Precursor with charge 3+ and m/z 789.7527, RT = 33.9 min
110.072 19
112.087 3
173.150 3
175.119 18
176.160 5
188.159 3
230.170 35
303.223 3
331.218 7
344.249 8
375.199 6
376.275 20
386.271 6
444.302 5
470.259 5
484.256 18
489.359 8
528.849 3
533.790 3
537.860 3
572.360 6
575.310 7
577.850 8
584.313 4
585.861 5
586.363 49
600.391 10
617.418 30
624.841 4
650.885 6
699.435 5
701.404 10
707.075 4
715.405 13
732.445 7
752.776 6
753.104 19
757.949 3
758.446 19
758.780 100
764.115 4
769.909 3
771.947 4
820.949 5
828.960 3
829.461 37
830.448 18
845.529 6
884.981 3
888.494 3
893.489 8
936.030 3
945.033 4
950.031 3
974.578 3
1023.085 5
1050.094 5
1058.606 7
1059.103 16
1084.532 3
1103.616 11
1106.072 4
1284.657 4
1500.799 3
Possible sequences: {"(tmt)-TLQEEHVTVAQLREEAER": "99%"}
Modified residues: a TMT 6/10/11-plex tag on the N-terminus
Calculated mass: 2366.2393 Da
Precursor mass error: -1.3 ppm
Explained intensity: 26%
Cleavages seen: 10 of 17
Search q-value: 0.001
Organism: Mus musculus
Ion assignments:
ion	m/z
immonium H	110.07
immonium R-NH3	112.09
y1+	175.12
intact tag	230.17
a1+	303.22
b1+	331.22
y3+	375.20
b2+	444.30
b6++	484.26
b7++	533.79
b3+	572.36
b8-H2O++	575.31
b8++	584.31
b9-H2O++	624.84
b4+	701.40
b5+	830.45
y9-NH3+	1084.53
y11-NH3+	1284.66

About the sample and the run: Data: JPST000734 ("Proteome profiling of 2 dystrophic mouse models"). This one is from Mus musculus. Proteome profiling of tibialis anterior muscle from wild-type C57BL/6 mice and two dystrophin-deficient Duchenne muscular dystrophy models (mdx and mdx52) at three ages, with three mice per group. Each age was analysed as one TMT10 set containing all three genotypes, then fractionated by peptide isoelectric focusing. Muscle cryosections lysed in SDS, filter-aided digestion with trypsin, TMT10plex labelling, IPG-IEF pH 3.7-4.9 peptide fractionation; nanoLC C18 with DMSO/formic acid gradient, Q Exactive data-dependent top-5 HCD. Experimental condition: strain: C57BL/6 background; material: tibialis anterior muscle; health: mixed: healthy and Duchenne muscular dystrophy models; multiplexed genotypes: wild type, mdx, mdx52 (3 mice each); fraction: IEF fraction 59. Enzymatic digestion was performed using trypsin. Fragmentation by HCD; spectra measured on Q Exactive.